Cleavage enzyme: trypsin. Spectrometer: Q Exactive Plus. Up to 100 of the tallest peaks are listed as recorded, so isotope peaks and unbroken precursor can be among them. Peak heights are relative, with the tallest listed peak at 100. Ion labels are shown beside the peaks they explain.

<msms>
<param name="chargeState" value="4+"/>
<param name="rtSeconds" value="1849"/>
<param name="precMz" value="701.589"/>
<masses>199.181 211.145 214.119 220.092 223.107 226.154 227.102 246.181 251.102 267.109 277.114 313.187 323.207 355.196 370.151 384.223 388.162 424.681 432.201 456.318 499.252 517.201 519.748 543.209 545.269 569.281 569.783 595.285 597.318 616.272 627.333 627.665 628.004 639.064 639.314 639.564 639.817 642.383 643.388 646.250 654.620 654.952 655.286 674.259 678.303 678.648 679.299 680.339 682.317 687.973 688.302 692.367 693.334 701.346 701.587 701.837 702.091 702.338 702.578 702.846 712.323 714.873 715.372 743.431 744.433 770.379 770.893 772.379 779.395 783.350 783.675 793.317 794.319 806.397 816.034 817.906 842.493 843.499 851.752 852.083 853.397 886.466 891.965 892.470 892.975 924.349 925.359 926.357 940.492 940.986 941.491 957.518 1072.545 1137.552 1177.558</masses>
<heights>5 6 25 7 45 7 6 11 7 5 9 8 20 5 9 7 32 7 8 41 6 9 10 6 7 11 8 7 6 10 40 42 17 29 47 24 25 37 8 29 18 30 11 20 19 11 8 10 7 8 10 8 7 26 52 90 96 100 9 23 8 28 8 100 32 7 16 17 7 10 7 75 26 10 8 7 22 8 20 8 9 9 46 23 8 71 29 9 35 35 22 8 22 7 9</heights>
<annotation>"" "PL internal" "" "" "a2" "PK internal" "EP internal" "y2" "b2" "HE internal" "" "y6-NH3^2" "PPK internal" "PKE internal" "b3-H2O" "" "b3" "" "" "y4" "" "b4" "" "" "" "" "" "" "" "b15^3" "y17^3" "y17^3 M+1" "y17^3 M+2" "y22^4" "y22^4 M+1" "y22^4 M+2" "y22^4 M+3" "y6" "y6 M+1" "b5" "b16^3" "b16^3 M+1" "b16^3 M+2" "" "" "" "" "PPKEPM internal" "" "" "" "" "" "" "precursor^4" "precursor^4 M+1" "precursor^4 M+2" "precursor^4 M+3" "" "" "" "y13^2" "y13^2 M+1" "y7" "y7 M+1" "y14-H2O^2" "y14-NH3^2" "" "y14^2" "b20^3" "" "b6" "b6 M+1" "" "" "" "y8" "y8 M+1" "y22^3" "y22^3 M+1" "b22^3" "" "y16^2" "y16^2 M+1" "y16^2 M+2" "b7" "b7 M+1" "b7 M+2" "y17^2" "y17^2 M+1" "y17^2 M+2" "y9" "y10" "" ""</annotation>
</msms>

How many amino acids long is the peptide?
Its length is 24 residues.

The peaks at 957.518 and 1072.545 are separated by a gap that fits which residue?
The difference is 115.027, which corresponds to aspartate (D), residue mass 115.027.

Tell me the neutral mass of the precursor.
The calculation (m/z − 1.00728) × 4 returns 2802.327 Da.

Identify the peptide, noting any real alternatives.
SYHEEFMPPKEPMKDDVTGEPLVK [very high, 99%]